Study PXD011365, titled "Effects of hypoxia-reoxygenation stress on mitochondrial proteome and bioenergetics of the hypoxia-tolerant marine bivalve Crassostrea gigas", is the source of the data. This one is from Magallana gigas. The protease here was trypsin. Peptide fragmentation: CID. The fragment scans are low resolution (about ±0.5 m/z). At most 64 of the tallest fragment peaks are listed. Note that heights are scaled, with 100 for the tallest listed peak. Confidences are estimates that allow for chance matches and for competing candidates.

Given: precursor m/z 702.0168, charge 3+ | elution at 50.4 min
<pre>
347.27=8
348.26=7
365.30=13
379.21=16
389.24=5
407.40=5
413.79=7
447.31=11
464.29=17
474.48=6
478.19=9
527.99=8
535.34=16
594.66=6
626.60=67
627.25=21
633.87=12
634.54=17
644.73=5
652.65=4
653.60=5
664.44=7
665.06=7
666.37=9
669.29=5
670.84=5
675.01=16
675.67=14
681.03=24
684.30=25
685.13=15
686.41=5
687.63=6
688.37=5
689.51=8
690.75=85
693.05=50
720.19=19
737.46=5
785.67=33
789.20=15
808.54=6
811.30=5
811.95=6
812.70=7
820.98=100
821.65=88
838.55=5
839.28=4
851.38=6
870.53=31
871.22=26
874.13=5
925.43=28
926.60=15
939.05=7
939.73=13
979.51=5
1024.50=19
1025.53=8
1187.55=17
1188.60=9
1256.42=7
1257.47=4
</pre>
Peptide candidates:
1. INHVAMATPDIDKAASM(ox)FR (99%)
Formula: C90H146N26O28S2
Precursor mass error: +2.1 ppm
Explained intensity: 40%
Bond coverage: 10 of 18
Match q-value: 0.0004
Protein: Methylmalonyl-CoA epimerase, mitochondrial (A0A8W8IAC4)
Residues: 42-60
Observed mass: 2103.029 Da
Peak annotations:
<pre>
347.27=8 "b3-H2O"
348.26=7 "none"
365.30=13 "b3"
379.21=16 "none"
389.24=5 "none"
407.40=5 "none"
413.79=7 "y7 2+"
447.31=11 "b4-NH3"
464.29=17 "b4"
474.48=6 "none"
478.19=9 "none"
527.99=8 "y9 2+"
535.34=16 "b5"
594.66=6 "none"
626.60=67 "y17 3+"
627.25=21 "y5"
633.87=12 "y11 2+"
634.54=17 "none"
644.73=5 "none"
652.65=4 "none"
653.60=5 "none"
664.44=7 "none"
665.06=7 "none"
666.37=9 "b6"
669.29=5 "none"
670.84=5 "none"
675.01=16 "none"
675.67=14 "none"
681.03=24 "none"
684.30=25 "y12 2+"
685.13=15 "none"
686.41=5 "none"
687.63=6 "none"
688.37=5 "none"
689.51=8 "none"
690.75=85 "none"
693.05=50 "none"
720.19=19 "y13 2+"
737.46=5 "b7"
785.67=33 "y14 2+"
789.20=15 "none"
808.54=6 "y7-H2O"
811.30=5 "none"
811.95=6 "none"
812.70=7 "none"
820.98=100 "y15 2+"
821.65=88 "none"
838.55=5 "b8"
839.28=4 "none"
851.38=6 "none"
870.53=31 "y16 2+"
871.22=26 "none"
874.13=5 "none"
925.43=28 "none"
926.60=15 "none"
939.05=7 "y17 2+"
939.73=13 "none"
979.51=5 "none"
1024.50=19 "none"
1025.53=8 "none"
1187.55=17 "none"
1188.60=9 "none"
1256.42=7 "none"
1257.47=4 "none"
</pre>